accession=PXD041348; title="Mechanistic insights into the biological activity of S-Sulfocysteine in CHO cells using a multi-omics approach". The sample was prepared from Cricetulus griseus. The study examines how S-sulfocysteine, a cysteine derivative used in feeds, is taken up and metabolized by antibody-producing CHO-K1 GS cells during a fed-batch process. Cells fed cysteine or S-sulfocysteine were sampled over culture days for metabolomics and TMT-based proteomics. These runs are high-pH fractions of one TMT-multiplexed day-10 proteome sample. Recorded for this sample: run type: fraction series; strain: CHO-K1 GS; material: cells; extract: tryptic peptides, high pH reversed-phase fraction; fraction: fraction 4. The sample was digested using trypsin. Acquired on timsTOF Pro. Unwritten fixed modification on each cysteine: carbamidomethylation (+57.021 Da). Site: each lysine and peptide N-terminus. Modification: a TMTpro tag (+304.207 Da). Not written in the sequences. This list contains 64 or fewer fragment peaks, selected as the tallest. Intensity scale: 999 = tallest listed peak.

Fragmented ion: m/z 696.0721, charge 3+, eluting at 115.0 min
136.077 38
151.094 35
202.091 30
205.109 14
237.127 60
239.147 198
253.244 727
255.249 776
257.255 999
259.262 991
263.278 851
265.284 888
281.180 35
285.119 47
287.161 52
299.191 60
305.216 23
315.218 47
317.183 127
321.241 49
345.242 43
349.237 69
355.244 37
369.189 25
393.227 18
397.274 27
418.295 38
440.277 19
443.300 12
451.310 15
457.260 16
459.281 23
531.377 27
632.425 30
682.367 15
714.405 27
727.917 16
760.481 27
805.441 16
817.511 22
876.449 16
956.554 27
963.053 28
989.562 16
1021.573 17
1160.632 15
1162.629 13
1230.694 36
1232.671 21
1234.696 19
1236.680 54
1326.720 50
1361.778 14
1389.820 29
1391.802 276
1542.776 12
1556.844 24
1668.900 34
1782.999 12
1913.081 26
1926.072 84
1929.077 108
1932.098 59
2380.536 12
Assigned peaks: y_5 1021.573 | y_8 1326.720 | y_11 1668.900 | b_1 418.295 | b_2 531.377 | b_3 632.425 | b_4 760.481 | b_5 817.511 | b_11++ 956.554 | b_8-NH3 1162.629
Peptide call: LLTQGFTNWNKR, 90%
Modifications: only the fixed ones
Elemental formula: C83[13C]14H154N22[15N]4O24
Mass error: -1.7 ppm
Bond coverage: 7 of 11